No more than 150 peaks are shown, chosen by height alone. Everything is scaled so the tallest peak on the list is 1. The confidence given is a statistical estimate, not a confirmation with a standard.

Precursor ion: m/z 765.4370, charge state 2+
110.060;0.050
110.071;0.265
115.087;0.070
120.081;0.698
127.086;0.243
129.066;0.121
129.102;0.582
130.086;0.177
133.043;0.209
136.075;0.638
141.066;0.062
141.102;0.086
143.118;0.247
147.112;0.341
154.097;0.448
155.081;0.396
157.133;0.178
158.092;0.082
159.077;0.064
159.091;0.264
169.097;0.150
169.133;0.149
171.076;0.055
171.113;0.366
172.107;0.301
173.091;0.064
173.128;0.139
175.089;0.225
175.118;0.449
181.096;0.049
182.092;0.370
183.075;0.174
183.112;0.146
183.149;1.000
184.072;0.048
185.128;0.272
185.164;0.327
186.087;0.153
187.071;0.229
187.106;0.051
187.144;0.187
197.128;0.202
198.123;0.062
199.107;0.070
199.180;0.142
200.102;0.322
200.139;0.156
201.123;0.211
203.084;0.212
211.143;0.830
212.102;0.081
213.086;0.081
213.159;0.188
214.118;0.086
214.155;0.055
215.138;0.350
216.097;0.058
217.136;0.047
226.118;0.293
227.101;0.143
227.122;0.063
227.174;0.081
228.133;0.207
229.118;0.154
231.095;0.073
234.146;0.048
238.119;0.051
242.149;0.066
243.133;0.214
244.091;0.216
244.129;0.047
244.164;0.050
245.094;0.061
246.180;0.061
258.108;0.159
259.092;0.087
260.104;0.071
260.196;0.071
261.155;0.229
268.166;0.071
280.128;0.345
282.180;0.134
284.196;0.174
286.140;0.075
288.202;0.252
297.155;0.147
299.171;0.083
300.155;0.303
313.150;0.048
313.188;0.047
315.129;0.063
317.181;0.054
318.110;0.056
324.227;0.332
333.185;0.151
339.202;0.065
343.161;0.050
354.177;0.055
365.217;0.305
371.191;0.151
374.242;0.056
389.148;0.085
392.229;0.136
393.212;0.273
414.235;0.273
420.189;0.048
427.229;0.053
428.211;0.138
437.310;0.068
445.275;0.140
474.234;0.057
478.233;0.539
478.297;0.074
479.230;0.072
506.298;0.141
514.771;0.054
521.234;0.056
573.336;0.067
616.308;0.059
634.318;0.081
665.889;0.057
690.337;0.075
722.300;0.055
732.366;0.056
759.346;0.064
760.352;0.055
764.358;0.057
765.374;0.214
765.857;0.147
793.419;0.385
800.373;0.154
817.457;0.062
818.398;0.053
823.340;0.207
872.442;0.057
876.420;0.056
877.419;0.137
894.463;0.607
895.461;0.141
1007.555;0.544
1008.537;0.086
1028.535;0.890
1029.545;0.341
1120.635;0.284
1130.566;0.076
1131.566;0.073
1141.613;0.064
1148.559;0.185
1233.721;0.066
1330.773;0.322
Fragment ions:
mz,ion
147.112,y1 +K
261.155,y2 +N
374.242,y3 +L
445.275,y4 +A
573.336,y5 +Q
793.419,y7 +GY
894.463,y8 +T
1007.555,y9 +L
1120.635,y10 +I
1233.721,y11 +I
1330.773,y12 +P
665.889,y12²⁺
200.102,b2 +QA
297.155,b3 +P
129.102,y1-H2O
130.086,y1-NH3
244.129,y2-NH3
182.092,b2-H2O
183.075,b2-NH3
280.128,b3-NH3
392.229,b4-H2O
393.212,b4-NH3
506.298,b5-NH3
172.107,a2
282.180,internal API
299.171,internal ALN
313.188,internal QAL
324.227,internal PII
420.189,internal GYQA
427.229,internal QALN
437.310,internal PIIL
136.075,immonium Y
895.461,y8 isotope
First choice: QAPIILTGYQALNK (prob. 99%)
Modified residues: none
Molecular formula: C70H116N18O20
Theoretical neutral mass: 1528.8613 Da
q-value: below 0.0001
From protein: Acetyl-CoA carboxylase (PANT1444_LOCUS14219, A0A7S0EWT1)
Protein's organism: Phaeocystis antarctica

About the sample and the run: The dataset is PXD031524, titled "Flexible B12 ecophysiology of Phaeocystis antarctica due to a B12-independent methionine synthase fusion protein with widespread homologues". Organism of origin: Phaeocystis antarctica. Enzymatic digestion was performed using trypsin. Instrument | Q Exactive.